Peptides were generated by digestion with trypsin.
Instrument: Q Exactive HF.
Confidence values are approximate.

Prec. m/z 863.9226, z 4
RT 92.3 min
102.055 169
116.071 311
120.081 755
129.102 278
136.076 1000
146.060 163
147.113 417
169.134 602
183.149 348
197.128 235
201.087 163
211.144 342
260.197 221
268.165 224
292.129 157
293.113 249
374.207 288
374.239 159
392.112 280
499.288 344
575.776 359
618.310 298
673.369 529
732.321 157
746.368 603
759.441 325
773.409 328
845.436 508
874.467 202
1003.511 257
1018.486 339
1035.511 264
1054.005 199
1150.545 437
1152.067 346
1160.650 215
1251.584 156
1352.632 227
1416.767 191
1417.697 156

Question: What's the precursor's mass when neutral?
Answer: Taking the proton mass 1.00728 off the m/z and then multiplying by 4 gives 3451.661 Da.

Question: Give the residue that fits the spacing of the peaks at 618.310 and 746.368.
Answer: A difference of 128.058 is observed; it matches glutamine (Q), residue mass 128.059.

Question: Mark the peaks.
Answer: immonium E (102.055), immonium F (120.081), y1-H2O (129.102), immonium Y (136.076), y1 (147.113), int PV-CO (169.134), int PI-CO (183.149), int PV (197.128), int AE (201.087), int PI (211.144), y2 (260.197), int PVA (268.165), int TW(+3.99) (292.129), int PIY (374.207), y3 (374.239), int DEM(+15.99) (392.112), b5 (499.288), b10²⁺ (575.776), y5 (618.310), y6 (746.368), b7 (759.441), y7 (845.436), b8 (874.467), b9 (1003.511), y16²⁺ (1018.486), y8 (1035.511), y17²⁺ (1054.005), b10 (1150.545), y19²⁺ (1152.067), y10 (1251.584), y11 (1352.632), b13 (1417.697)

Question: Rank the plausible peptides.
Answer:
1) KAEGIFIDEM(+15.99)PVAPIYFYTDTW(+3.99)VQDENLK: strong, 90%